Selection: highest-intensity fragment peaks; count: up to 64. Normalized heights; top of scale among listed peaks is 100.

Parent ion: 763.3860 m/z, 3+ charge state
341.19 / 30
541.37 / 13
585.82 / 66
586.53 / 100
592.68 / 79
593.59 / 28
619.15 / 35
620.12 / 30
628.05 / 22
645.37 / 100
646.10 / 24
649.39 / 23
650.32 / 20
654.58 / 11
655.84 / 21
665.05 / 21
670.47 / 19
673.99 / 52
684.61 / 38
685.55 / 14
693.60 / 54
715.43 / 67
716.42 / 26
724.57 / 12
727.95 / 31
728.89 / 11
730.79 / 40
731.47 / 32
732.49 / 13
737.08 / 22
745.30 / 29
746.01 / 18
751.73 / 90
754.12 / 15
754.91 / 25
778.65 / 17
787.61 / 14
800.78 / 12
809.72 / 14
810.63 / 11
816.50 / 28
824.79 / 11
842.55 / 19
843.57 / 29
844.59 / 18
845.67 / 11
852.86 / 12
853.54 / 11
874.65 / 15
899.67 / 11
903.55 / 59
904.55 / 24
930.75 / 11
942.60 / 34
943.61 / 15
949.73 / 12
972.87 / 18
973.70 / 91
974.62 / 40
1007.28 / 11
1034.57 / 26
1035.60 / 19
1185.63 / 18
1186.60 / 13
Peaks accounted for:
541.37 → b5
619.15 → b12-H2O++
628.05 → b12++
670.47 → b6
673.99 → y12++
684.61 → b13-H2O++
693.60 → b13++
715.43 → y6
716.42 → y6 isotope
724.57 → y13++
727.95 → b14-H2O++
737.08 → b14++
778.65 → b15-H2O++
787.61 → b15++
816.50 → y7
874.65 → y16++
903.55 → y8
904.55 → y8 isotope
942.60 → b9
943.61 → b9 isotope
949.73 → b18++
1007.28 → b19++
1034.57 → y9
1035.60 → y9 isotope
Putative IDs:
1. KSVLLEGNTPSQMSTPNLDEK 99%
Error: -0.2 ppm
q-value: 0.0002
Measured neutral mass: 2287.136 Da
Stretches of unproven order: K1-L5, G7-N8, P10-Q12, P16-L18, E20-K21

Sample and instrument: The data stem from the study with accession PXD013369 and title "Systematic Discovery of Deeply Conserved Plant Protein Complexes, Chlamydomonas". Species: Chlamydomonas reinhardtii. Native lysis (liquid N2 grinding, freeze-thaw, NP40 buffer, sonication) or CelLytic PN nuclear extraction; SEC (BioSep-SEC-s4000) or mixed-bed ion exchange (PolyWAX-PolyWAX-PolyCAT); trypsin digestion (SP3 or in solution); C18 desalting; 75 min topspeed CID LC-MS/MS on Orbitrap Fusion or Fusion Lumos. Conditions of this sample: run type: fraction series; strain: UTEX 2337 (cell wall-less); material: whole cells; extract: nuclear extract (CelLytic PN kit); method: size exclusion fractionation (BioSep-SEC-s4000), Orbitrap Fusion; fraction: 27. Protein cleavage by trypsin. Fragment masses are of low resolution, good to about 0.5 m/z.